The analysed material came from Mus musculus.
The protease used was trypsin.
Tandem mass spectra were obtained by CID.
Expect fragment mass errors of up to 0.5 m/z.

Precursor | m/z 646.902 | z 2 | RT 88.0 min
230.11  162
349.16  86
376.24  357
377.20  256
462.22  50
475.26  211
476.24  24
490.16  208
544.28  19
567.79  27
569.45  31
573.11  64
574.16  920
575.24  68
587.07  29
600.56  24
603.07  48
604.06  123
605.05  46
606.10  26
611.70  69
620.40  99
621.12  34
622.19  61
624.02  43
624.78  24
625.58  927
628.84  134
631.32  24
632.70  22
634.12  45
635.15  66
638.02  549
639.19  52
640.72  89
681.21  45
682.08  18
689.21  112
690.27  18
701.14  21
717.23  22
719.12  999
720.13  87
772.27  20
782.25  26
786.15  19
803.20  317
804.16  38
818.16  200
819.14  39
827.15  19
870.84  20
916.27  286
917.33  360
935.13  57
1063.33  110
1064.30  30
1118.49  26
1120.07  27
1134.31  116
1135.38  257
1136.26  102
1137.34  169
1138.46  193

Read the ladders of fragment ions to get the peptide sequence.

The precursor, m/z 646.902 with charge state 2+, has neutral mass 1291.789 Da.

y fragments, read from the C-terminus, starting with one water and one proton (19.018):
y1 376.24: +357.22 = K(+229.16)
y2 475.26: +99.02 = V
y3 574.16: +98.90 = V
y4 689.21: +115.05 = D
y5 803.20: +113.99 = N
y6 916.27: +113.07 = L/I
MH+ - last y ion: 376.53 = F with the terminal +229.16

b series, N-terminal residue first, counted from a proton (1.007):
b2 490.16: +489.15 = possibly E + M, or F + L/I, or L/I + M(+15.99), or P + Y, after taking off the terminal +229.16 (order not shown)
b3 604.06: +113.90 = N
b4 719.12: +115.06 = D
b5 818.16: +99.04 = V
b6 917.33: +99.17 = V
Gap from the last b ion to MH+ - H2O: 357.46 = K(+229.16)

Matched peptide: [TMT6plex]-FINDVVK[TMT6plex]. Calculated mass: 1291.791 Da. These steps cannot tell L from I.

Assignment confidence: 99%
Peak assignments:
a1 349.16
y1 376.24
a2 462.22
y2 475.26
y2 M+1 476.24
b2 490.16
y3 574.16
y3 M+1 575.24
b3-NH3 587.07
b3 604.06
b3 M+1 605.05
parent-H2O^2+ 638.02
y4 689.21
y4 M+1 690.27
b4-H2O 701.14
b4 719.12
b4 M+1 720.13
y5 803.20
y5 M+1 804.16
b5 818.16
b5 M+1 819.14
y6 916.27
b6 917.33